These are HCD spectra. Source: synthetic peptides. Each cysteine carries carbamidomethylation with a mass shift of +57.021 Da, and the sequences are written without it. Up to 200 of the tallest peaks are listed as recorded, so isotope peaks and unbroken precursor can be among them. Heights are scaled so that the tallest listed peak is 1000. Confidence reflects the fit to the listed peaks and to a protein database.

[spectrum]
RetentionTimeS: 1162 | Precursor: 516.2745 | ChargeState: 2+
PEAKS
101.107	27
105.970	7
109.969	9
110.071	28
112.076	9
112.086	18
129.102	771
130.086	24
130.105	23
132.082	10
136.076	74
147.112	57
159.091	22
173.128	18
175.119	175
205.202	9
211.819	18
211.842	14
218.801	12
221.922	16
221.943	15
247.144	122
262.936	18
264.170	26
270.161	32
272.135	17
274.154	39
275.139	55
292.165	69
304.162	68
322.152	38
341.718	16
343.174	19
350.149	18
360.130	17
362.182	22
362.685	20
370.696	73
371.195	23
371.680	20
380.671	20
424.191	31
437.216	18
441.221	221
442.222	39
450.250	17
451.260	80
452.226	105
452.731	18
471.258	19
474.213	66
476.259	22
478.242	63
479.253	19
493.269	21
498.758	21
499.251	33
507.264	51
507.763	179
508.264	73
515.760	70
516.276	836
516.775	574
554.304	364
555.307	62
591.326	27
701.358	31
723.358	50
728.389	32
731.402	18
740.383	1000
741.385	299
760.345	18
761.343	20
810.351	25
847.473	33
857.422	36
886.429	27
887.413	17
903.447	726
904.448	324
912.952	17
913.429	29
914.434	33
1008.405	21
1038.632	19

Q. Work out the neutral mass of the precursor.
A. Subtract 1.00728 from the m/z and multiply the result by 2: 1030.534 Da.

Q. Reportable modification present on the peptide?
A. Nope.

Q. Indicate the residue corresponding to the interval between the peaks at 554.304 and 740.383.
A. Spacing 186.079 -> tryptophan (W), residue mass 186.079.

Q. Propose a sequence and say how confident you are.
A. KYWLHER
Confidence: confident
Alternatives: n/a

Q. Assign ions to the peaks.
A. 101.107 a1, 110.071 imm. H, 112.086 imm. R-NH3, 136.076 imm. Y, 159.091 imm. W, 175.119 y1, 264.170 a2, 274.154 b2-H2O, 275.139 b2-NH3, 292.165 b2, 304.162 y2, 322.152 int. YW-CO, 350.149 int. YW, 362.182 y5-NH3^2, 362.685 y5-NH3^2 M+1, 370.696 y5^2, 371.195 y5^2 M+1, 424.191 y3-NH3, 441.221 y3, 442.222 y3 M+1, 450.250 a3, 452.226 y6^2, 452.731 y6^2 M+1, 478.242 b3, 507.264 p-H2O^2, 507.763 p-NH3^2, 508.264 p-NH3^2 M+1, 516.276 p^2, 516.775 p^2 M+1, 554.304 y4, 555.307 y4 M+1, 591.326 b4, 723.358 y5-NH3, 728.389 b5, 740.383 y5, 741.385 y5 M+1, 857.422 b6, 886.429 y6-NH3, 903.447 y6, 904.448 y6 M+1

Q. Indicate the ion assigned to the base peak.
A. The peak at m/z 740.383 comes from y5, that is, the last 5 residues (WLHER), charge 1+.

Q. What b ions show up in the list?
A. b2, b3, b4, b5 and b6.